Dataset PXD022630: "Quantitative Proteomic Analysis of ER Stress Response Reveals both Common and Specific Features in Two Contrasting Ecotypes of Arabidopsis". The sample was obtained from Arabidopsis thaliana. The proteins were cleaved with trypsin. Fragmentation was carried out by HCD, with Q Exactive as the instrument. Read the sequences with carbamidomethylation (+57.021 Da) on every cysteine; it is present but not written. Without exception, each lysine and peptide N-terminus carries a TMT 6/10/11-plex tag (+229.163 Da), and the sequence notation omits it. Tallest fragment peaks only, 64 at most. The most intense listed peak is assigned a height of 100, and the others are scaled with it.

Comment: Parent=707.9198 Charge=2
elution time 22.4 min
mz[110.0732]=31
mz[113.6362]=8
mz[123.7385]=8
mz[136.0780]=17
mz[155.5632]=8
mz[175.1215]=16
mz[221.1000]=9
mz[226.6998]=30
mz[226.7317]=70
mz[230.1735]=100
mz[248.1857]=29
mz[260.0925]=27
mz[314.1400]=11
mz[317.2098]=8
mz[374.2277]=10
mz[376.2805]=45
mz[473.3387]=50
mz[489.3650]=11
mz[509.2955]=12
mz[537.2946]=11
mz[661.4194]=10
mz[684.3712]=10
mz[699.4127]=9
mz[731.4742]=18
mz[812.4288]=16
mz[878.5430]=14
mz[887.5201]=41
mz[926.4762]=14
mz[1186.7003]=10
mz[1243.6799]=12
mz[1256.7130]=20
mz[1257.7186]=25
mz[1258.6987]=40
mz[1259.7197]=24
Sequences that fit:
1. SGYFGANIK [0.99]
Formula: C60[13C]8H105N13[15N]2O17
Theoretical neutral mass: 1413.8022 Da
Precursor error: +16.1 ppm
Matched intensity: 38%
Cleavages seen: 7 of 8
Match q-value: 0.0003
Neutral mass: 1413.825 Da
Residues whose order the peaks leave open: G5-A6
Peak labels: imm(Y) at 136.0780, tag ion at 230.1735, b1 at 317.2098, b2 at 374.2277, y1 at 376.2805, y2 at 489.3650, a3 at 509.2955, b3 at 537.2946, b4 at 684.3712, precursor-NH3^2 at 699.4127, y5 at 731.4742, b6 at 812.4288, y6 at 878.5430, b7 at 926.4762